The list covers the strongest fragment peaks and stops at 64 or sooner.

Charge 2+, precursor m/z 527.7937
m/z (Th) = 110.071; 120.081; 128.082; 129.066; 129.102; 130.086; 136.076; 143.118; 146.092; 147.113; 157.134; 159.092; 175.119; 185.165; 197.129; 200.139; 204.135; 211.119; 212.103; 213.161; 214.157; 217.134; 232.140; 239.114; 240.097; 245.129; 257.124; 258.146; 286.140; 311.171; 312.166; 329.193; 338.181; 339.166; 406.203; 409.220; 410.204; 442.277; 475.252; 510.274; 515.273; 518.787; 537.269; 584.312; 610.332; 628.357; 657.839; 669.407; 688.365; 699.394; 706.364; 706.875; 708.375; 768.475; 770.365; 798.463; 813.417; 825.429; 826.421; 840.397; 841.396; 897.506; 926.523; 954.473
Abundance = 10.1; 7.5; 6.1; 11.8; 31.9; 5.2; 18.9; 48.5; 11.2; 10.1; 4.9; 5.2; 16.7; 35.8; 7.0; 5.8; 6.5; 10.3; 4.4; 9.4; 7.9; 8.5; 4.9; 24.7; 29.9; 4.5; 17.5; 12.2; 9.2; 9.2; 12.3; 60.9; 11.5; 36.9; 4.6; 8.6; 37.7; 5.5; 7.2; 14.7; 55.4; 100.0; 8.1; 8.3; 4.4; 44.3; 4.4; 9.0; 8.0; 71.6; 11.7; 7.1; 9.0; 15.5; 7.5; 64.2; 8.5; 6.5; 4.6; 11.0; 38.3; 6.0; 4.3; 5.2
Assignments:
175.119: y1
232.140: y2
329.193: y3
515.273: y4
628.357: y5
699.394: y6
798.463: y7
926.523: y8
257.124: b2
312.166: y3-NH3
239.114: b2-H2O
240.097: b2-NH3
338.181: b3-H2O
339.166: b3-NH3
409.220: b4-H2O
410.204: b4-NH3
518.787: precursor-H2O++
159.092: Imm-W
Best match: QQVALWPGR
ID confidence: 0.99
PTMs: none | Precursor mass error: +0.8 ppm | Matched intensity: 55% | Cleavages seen: 8 of 8 | Precursor neutral mass: 1053.573 Da

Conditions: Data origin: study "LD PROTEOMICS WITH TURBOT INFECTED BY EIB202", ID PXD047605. Biological source: Scophthalmus maximus. Sample conditions: material: liver lipid droplets; time: 48 hours post-injection; treatment: PBS injection (control). Protein cleavage by trypsin. Spectra were recorded on Q Exactive HF using HCD fragmentation.